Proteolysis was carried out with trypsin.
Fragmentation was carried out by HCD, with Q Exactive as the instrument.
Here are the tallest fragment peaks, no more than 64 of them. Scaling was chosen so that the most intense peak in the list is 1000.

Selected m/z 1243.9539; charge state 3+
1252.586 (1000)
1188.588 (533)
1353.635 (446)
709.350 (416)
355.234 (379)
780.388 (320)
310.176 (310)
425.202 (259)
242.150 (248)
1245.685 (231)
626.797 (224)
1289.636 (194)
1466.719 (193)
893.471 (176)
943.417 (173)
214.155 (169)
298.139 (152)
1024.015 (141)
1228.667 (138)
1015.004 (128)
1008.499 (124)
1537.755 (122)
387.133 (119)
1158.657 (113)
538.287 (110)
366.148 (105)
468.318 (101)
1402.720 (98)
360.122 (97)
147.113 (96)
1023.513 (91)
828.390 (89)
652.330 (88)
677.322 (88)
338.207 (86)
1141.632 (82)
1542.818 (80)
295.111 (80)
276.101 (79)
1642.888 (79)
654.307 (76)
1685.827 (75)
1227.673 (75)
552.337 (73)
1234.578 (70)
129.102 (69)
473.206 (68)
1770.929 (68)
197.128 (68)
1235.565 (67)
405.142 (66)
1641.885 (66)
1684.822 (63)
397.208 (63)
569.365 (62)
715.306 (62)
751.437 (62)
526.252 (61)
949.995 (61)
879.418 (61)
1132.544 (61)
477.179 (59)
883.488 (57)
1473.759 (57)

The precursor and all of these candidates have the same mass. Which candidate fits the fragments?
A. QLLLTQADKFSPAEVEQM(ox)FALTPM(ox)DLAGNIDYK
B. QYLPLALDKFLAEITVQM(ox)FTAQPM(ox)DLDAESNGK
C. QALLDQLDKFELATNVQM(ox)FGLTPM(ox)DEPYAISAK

The answer is A, QLLLTQADKFSPAEVEQM(ox)FALTPM(ox)DLAGNIDYK. The b and y ion matches total 28 for A, 1 for B and 2 for C.

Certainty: 99%
Fragment annotation: 129.10 y1-H2O, 147.11 y1, 214.16 a2, 242.15 b2, 276.10 QM(ox) internal, 295.11 M(ox)F internal, 298.14 PAE internal, 310.18 y2, 338.21 b3-NH3, 355.23 b3, 360.12 PM(ox)D internal, 366.15 M(ox)FA internal, 387.13 EQM(ox)-H2O internal, 397.21 PAEV internal, 405.14 EQM(ox) internal, 425.20 y3, 468.32 b4, 473.21 PM(ox)DL internal, 526.25 PAEVE internal, 538.29 y4, 552.34 b5-NH3, 569.37 b5, 626.80 y11++, 652.33 y5, 654.31 PAEVEQ internal, 677.32 y12++, 709.35 y6, 751.44 b7-NH3, 780.39 y7, 883.49 b8, 893.47 y8, 950.00 b17++, 1008.50 y9, 1015.00 b18-NH3++, 1023.51 b18++, 1024.02 b18++ 13C, 1141.63 b10-NH3, 1158.66 b10, 1188.59 y11-CH4SO, 1227.67 b11-H2O, 1228.67 b11-NH3, 1234.58 y11-H2O, 1235.57 y11-NH3, 1245.69 b11, 1252.59 y11, 1289.64 y12-CH4SO, 1353.64 y12, 1402.72 y13-CH4SO, 1466.72 y13, 1473.76 y14-CH4SO, 1537.76 y14, 1542.82 b14, 1641.89 b15, 1642.89 b15 13C, 1684.82 y15, 1685.83 y15 13C, 1770.93 b16